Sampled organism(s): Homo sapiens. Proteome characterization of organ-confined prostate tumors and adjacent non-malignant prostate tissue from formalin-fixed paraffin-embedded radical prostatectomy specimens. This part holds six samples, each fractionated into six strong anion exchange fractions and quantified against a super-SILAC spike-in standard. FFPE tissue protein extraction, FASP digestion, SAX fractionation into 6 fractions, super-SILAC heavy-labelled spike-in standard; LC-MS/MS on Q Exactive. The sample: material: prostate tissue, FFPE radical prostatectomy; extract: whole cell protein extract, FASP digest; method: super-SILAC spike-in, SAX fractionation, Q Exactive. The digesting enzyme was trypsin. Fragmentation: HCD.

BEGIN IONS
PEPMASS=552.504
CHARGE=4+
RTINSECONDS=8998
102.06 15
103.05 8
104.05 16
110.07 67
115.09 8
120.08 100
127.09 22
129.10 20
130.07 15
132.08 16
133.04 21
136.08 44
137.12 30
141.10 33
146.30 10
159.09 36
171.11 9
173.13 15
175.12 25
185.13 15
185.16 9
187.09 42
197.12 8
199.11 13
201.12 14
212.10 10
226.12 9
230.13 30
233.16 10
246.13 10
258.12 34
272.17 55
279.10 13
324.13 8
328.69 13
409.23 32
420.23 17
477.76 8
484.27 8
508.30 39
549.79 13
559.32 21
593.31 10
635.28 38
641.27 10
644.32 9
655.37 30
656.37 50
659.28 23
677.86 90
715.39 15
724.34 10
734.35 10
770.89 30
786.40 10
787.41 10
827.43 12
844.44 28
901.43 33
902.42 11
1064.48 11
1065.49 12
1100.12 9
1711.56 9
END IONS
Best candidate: AN(deam)HSFTPNC(cam)IYDMFVHPR
Confidence in the match: firm, 99%
Modifications: deamidation on N2 and carbamidomethylation on C9
Molecular formula: C98H139N27O28S2
Share of listed intensity explained: 38%
Protein match: Histone-lysine N-methyltransferase SETD7 (SETD7, Q8WTS6)
Residues: 295-312
Observed mass: 2205.987 Da
Labelled peaks:
immonium F	120.08
immonium H	110.07
y_2	272.17
immonium Y	136.08
y_4	508.30
y_7	901.43
y_3	409.23
y_5	655.37
y_1	175.12
b_6	659.28
immonium C(cam)	133.04
immonium M	104.05
y_8 isotope	1065.49
y_8	1064.48
y_6	786.40
b_6-H2O	641.27
b_3	324.13